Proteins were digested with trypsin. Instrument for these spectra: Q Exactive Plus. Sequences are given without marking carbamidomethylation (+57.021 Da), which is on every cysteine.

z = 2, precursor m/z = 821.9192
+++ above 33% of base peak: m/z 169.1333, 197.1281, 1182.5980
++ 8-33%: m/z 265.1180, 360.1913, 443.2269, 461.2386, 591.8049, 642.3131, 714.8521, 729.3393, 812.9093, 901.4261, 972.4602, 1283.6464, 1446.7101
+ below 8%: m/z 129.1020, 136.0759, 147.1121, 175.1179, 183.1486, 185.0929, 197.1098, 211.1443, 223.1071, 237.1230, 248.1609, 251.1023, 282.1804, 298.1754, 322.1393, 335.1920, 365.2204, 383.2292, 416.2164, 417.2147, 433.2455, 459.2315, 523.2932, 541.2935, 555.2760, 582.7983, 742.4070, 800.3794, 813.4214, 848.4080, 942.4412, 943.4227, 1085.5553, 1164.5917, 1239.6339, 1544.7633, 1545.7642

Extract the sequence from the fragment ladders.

The precursor ion (m/z 821.9192, charge 2+) has a neutral mass of 1641.824 Da.

y ions: C-terminus first, starting mass water plus a proton (19.018):
y1 147.1121: +128.0943 = K
y2 248.1609: +101.0488 = T
y3 335.1920: +87.0311 = S
y5 555.2760: +220.0840 = a gap that may be G + Y (this step gives no order)
y6 642.3131: +87.0371 = S
y7 729.3393: +87.0262 = S
y8 800.3794: +71.0401 = A
y9 901.4261: +101.0467 = T
y10 972.4602: +71.0341 = A
y11 1085.5553: +113.0951 = L/I
y12 1182.5980: +97.0427 = P
y13 1283.6464: +101.0484 = T
y14 1446.7101: +163.0637 = Y
y15 1545.7642: +99.0541 = V
From the end of the y ladder to the whole peptide (MH+): 97.07 = P

Starting from a proton (1.007), the b series reads from the N-terminus:
b2 197.1281: +196.1208 = a gap that may be P + V (this step gives no order)
b3 360.1913: +163.0632 = Y
b4 461.2386: +101.0473 = T
b ion 742.4070: +281.1684 = residues left unassigned

Combined: PVYTPLATASS(220.0840 Da)STK. These steps give only the mass of each gap. Mass does not tell L from I, so L stands for either.

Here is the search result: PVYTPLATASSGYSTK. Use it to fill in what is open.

220.0840 = GY (calculated 220.085)
The whole peptide comes to 1641.825 Da, against 1641.824 measured.

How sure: near certain, 99%
Annotated peaks: 1182.5980 is y12 | 197.1281 is b2 | 169.1333 is a2 | 360.1913 is b3 | 1446.7101 is y14 | 461.2386 is b4 | 1283.6464 is y13 | 901.4261 is y9 | 443.2269 is b4-H2O | 972.4602 is y10 | 591.8049 is y12^2+ | 729.3393 is y7 | 265.1180 is int. YT | 714.8521 is y14-H2O^2+ | 812.9093 is precursor-H2O^2+ | 642.3131 is y6 | 800.3794 is y8 | 136.0759 is imm(Y) | 433.2455 is a4 | 1085.5553 is y11 | 251.1023 is int. YS | 335.1920 is y3 | 555.2760 is y5 | 1164.5917 is y12-H2O | 237.1230 is int. YT-CO | 1545.7642 is y15 | 183.1486 is int. PL-CO | 223.1071 is int. YS-CO | 383.2292 is int. TPLA | 582.7983 is y12-H2O^2+ | 129.1020 is y1-H2O | 282.1804 is int. PLA | 248.1609 is y2 | 211.1443 is int. PL | 742.4070 is b7 | 541.2935 is int. PLATAS | 147.1121 is y1